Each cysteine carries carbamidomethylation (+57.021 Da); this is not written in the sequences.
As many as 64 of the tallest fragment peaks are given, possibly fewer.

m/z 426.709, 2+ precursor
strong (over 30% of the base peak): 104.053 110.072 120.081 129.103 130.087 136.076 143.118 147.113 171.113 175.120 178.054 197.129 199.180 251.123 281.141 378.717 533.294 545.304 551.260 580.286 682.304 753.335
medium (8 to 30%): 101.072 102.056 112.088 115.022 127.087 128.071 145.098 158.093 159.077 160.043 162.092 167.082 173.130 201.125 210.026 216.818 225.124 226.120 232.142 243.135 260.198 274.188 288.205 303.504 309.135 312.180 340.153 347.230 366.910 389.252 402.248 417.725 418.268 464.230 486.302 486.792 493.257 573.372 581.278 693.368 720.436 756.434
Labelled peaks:
- y6+, 682.304
- y5+, 551.260
- y1+, 175.120
- imm(M), 104.053
- b2+, 171.113
- a2+, 143.118
- y7+, 753.335
- y4+, 464.230
- y2+, 232.142
- imm(R-NH3), 112.088
- y1-NH3+, 158.093
Best hit: VAMSMTGR
Assignment confidence: high
PTMs: none; Molecular formula: C33H61N11O11S2; Monoisotopic mass: 851.3993 Da; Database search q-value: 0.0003; From protein: Sugar ABC transporter substrate-binding protein (KB449_30945, A0ABT6TSU7); Neutral mass: 851.403 Da; Residues the ladder does not order: M5-T6

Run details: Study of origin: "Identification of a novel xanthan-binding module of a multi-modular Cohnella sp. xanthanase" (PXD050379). The sample was obtained from Cohnella sp. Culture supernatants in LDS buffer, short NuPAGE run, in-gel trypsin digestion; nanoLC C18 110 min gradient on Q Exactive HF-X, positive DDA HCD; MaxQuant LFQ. Sample conditions: strain: 56 VKM B-36720; genome: JAZDQE000000000; material: culture supernatant (secretome); extract: in-gel tryptic digest. Cleavage enzyme: trypsin. Fragment ions were generated by HCD.